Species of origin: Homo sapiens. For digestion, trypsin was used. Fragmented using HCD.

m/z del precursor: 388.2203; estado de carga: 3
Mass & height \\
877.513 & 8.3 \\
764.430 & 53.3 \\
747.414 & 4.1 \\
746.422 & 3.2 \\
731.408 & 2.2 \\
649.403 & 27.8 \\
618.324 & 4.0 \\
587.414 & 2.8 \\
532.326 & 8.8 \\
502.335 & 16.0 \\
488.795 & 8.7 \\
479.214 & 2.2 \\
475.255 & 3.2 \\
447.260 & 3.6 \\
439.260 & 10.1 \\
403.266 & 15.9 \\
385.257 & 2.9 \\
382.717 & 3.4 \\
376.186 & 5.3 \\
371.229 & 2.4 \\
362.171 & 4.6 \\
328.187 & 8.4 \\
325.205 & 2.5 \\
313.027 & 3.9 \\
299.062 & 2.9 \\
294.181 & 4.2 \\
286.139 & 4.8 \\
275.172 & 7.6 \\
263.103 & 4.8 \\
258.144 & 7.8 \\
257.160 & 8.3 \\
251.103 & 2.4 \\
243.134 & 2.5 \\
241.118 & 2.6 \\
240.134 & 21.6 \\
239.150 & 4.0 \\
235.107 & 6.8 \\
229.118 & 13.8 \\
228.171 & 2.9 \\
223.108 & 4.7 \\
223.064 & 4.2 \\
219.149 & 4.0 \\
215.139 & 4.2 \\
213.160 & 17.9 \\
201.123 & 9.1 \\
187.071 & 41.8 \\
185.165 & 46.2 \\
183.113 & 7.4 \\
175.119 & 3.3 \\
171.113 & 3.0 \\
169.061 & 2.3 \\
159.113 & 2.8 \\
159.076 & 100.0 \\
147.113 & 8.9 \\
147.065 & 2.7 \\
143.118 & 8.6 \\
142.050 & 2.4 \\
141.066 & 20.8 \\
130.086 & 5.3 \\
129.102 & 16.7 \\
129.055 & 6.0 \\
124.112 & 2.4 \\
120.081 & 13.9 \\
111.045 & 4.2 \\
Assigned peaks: 120.081 Imm-F, 129.102 y1-18, 130.086 y1-17, 143.118 internal-AV-28, 147.113 y1, 159.076 a2, 169.061 b2-18, 171.113 internal-AV, 185.165 internal-VL-28, 187.071 b2, 201.123 internal-LD-28, 213.160 internal-VL, 228.171 internal-VK, 229.118 internal-LD, 235.107 internal-DF-28, 257.160 y2-18, 258.144 a3, 263.103 internal-DF, 275.172 y2, 286.139 b3, 325.205 y5^2, 328.187 internal-VLD, 362.171 internal-DFV, 376.186 internal-LDF, 382.717 y6^2, 385.257 y3-18, 403.266 y3, 439.260 y7^2, 475.255 internal-VLDF, 488.795 y8^2, 502.335 y4, 649.403 y5, 746.422 y6-18, 764.430 y6, 877.513 y7
Candidates, best first:
- DAVLDFVKQK, 0.99
Modified residues: none
Formula: C53H87N13O16
Theoretical neutral mass: 1161.6394 Da
Precursor error: -0.3 ppm
Cleavages seen: 8 of 9
Taxon: Homo sapiens
Measured neutral mass: 1161.639 Da
Order not fixed by the main ion series: D1-A2